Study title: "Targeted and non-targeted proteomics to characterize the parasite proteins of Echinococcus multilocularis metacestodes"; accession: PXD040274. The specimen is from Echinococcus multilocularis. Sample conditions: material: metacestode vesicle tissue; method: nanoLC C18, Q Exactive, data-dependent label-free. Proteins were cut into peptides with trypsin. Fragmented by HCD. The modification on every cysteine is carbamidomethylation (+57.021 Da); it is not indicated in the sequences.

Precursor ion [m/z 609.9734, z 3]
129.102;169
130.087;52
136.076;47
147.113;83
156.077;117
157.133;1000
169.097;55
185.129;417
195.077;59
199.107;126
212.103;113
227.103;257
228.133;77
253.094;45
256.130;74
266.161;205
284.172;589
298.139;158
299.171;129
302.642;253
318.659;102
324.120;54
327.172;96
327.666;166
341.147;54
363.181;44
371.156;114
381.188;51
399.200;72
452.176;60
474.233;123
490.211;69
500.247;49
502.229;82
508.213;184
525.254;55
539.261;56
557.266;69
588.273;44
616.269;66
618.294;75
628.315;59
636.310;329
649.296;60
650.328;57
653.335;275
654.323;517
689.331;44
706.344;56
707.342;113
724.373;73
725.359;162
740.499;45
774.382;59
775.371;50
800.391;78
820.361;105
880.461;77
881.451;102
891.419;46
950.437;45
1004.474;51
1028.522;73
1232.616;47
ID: AINPEAGFFGVAPGTN(+0.98)HK
Reliability: 0.99
Close rivals: none
PTMs: deamidation on N16
Formula: C83H122N22O25
Precursor error: +1.8 ppm
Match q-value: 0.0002
Observed mass: 1826.898 Da
Residues the ladder does not order: A1-I2, P4-A6
Peaks accounted for:
129.102;169 y1-H2O
130.087;52 y1-NH3
136.076;47 ?
147.113;83 y1
156.077;117 ?
157.133;1000 a2
169.097;55 int. AP
185.129;417 b2
195.077;59 ?
199.107;126 int. PE-CO
212.103;113 int. NP
227.103;257 int. PE
228.133;77 int. IN
253.094;45 int. N(+0.98)H
256.130;74 int. PGT
266.161;205 y2-H2O
284.172;589 y2
298.139;158 int. PEA
299.171;129 b3
302.642;253 ?
318.659;102 y6-H2O++
324.120;54 ?
327.172;96 ?
327.666;166 y6++
341.147;54 int. NPE
363.181;44 y7++
371.156;114 int. PGTN(+0.98)
381.188;51 y3-H2O
399.200;72 y3
452.176;60 ?
474.233;123 ?
490.211;69 ?
500.247;49 y4
502.229;82 int. PEAGF
508.213;184 int. PGTN(+0.98)H
525.254;55 ?
539.261;56 y5-H2O
557.266;69 y5
588.273;44 ?
616.269;66 ?
618.294;75 ?
628.315;59 ?
636.310;329 b7-NH3
649.296;60 int. PEAGFF
650.328;57 ?
653.335;275 b7
654.323;517 y6
689.331;44 ?
706.344;56 ?
707.342;113 y7-H2O
724.373;73 ?
725.359;162 y7
740.499;45 ?
774.382;59 ?
775.371;50 ?
800.391;78 b8
820.361;105 ?
880.461;77 ?
881.451;102 y9
891.419;46 ?
950.437;45 ?
1004.474;51 b10
1028.522;73 y10
1232.616;47 y12